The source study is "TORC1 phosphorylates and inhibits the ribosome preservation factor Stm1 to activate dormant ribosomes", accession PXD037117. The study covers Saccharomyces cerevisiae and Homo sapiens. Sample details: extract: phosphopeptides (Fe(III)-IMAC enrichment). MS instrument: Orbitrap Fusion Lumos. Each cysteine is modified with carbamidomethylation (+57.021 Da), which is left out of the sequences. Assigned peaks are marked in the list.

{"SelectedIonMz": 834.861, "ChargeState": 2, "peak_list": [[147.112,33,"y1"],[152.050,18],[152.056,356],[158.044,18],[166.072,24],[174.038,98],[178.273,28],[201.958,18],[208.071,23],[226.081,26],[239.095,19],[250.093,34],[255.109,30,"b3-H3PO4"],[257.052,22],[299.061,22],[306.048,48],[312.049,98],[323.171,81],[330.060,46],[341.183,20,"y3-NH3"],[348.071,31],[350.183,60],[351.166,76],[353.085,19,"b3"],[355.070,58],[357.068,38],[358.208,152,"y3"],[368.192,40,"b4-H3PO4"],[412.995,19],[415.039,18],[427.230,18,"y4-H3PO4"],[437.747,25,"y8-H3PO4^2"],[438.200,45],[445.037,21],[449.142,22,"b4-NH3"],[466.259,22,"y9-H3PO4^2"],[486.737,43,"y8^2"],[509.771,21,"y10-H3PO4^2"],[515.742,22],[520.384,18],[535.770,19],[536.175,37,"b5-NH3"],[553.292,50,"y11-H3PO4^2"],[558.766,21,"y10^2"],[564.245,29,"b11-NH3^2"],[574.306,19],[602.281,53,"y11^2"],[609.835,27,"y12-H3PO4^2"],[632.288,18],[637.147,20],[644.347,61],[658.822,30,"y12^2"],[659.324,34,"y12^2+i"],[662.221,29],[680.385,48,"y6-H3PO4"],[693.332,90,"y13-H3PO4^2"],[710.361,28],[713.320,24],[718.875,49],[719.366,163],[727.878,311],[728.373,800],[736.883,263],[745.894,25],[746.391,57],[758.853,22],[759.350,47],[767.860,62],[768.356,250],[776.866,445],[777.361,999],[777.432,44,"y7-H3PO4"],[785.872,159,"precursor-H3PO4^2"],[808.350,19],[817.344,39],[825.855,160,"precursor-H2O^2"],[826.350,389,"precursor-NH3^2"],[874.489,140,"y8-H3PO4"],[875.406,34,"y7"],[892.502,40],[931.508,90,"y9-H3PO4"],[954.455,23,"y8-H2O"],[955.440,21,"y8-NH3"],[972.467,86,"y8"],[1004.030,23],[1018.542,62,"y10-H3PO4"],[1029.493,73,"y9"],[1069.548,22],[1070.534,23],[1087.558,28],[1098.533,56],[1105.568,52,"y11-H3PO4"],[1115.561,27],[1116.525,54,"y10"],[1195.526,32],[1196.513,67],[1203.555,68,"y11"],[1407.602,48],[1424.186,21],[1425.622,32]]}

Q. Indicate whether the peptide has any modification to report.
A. Yes. On the peptide: phosphorylation on S3 and phosphorylation on S12.

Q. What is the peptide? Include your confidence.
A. QGS[Phospho]ISSGPPPRS[Phospho]PNK (confident)